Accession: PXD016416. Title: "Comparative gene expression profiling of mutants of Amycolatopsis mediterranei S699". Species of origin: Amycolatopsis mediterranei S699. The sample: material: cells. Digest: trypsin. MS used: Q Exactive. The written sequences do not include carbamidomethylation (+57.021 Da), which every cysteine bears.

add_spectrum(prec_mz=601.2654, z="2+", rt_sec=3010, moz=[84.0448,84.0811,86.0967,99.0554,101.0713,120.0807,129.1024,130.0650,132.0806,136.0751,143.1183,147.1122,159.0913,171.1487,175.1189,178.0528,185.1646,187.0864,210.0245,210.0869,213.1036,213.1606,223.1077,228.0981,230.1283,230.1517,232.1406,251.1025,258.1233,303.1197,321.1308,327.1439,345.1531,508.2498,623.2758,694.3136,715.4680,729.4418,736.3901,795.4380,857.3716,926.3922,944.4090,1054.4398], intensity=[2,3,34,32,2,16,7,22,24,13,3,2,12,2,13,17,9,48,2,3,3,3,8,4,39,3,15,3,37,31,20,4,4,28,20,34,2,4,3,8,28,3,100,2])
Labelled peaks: 175.1189 is y1 +R, 232.1406 is y2 +G, 508.2498 is y4 +FE, 623.2758 is y5 +D, 694.3136 is y6 +A, 857.3716 is y7 +Y, 944.4090 is y8 +S, 258.1233 is b2 +AW, 345.1531 is b3 +S, 926.3922 is y8-H2O, 327.1439 is b3-H2O, 230.1283 is a2, 223.1077 is int. SY-CO, 251.1025 is int. SY, 84.0448 is imm. E-H2O, 120.0807 is imm. F, 136.0751 is imm. Y, 159.0913 is imm. W
Interpretation: AWSYADFEGR (0.99)
Chemical formula: C55H72N14O17
Share of listed intensity explained: 56%
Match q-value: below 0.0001
Protein match: Peptidase S10, serine carboxypeptidase (RAM_42055, A0A9R0P5T1)
Location: 400-409
Precursor neutral mass: 1200.516 Da